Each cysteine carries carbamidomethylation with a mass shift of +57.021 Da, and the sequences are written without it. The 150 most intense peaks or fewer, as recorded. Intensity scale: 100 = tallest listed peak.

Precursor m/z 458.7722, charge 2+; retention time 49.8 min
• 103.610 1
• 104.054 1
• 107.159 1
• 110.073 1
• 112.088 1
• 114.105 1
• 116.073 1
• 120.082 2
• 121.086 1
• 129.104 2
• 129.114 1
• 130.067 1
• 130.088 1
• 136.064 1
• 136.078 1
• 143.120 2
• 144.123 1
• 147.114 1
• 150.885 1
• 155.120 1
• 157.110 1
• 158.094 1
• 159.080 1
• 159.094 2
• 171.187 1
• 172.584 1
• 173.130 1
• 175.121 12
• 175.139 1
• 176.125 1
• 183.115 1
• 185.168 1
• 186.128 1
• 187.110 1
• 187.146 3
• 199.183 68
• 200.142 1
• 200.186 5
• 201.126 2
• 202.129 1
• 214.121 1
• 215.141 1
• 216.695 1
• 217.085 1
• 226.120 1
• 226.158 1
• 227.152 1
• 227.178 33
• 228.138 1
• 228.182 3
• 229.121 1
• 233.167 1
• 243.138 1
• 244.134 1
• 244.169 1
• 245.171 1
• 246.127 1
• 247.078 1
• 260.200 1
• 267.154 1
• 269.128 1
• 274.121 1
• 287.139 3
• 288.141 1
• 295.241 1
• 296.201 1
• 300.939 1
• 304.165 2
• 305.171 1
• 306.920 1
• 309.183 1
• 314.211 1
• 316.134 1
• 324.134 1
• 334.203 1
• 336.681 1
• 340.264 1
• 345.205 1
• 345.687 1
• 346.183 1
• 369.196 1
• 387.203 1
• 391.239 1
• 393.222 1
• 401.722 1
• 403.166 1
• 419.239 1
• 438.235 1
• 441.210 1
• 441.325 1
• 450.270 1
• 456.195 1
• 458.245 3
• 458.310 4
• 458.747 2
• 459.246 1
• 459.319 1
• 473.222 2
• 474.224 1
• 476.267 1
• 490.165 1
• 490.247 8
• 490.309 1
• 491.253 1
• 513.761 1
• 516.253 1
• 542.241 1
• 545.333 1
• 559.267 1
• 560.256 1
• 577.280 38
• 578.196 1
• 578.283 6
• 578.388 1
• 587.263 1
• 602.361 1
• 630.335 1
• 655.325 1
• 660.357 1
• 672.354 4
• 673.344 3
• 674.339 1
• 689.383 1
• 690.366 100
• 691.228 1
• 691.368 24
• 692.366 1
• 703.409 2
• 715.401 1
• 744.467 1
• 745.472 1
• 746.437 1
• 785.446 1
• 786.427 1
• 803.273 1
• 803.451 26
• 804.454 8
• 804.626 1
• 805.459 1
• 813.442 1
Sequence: ILLSWER 0.99
Modifications: none
Chemical formula: C43H69N11O11
Theoretical neutral mass: 915.5178 Da
Error: +13.1 ppm
Share of listed intensity explained: 86%
Cleavages seen: 6 of 6
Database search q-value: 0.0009
Protein match: DnaD domain-containing protein (RAK27_17670, A0AAW9JXY4)
Residues: 184-190
Observed mass: 915.530 Da
Identified fragments: 112.088 = imm. R-NH3 | 129.114 = imm. R | 157.110 = y1-H2O | 158.094 = y1-NH3 | 159.094 = imm. W | 173.130 = internal LS-CO | 175.121 = y1 | 176.125 = y1 iso1 | 183.115 = internal LS-H2O | 199.183 = a2 | 200.186 = a2 iso1 | 201.126 = internal LS | 202.129 = internal LS iso1 | 227.178 = b2 | 228.182 = b2 iso1 | 246.127 = internal SW-CO | 274.121 = internal SW | 287.139 = y2-NH3 | 288.141 = internal WE-CO | 296.201 = internal LLS-H2O | 304.165 = y2 | 305.171 = y2 iso1 | 314.211 = internal LLS | 316.134 = internal WE | 336.681 = y5-H2O^2 | 340.264 = b3 | 345.687 = y5^2 | 393.222 = y6-H2O^2 | 403.166 = internal SWE | 473.222 = y3-NH3 | 474.224 = y3-NH3 iso1 | 490.247 = y3 | 491.253 = y3 iso1 | 516.253 = internal LSWE | 559.267 = y4-H2O | 560.256 = y4-NH3 | 577.280 = y4 | 578.283 = y4 iso1 | 672.354 = y5-H2O | 673.344 = y5-NH3 | 690.366 = y5 | 691.368 = y5 iso1 | 692.366 = y5 iso2 | 785.446 = y6-H2O | 786.427 = y6-NH3 | 803.451 = y6 | 804.454 = y6 iso1 | 805.459 = y6 iso2

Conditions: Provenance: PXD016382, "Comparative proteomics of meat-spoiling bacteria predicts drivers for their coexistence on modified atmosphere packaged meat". Experimental condition: material: bacterial cells; medium: meat simulation medium; time: exponential growth phase. Cleavage enzyme: trypsin. The measurements used Q Exactive HF-X as the mass spectrometer and HCD for fragmentation.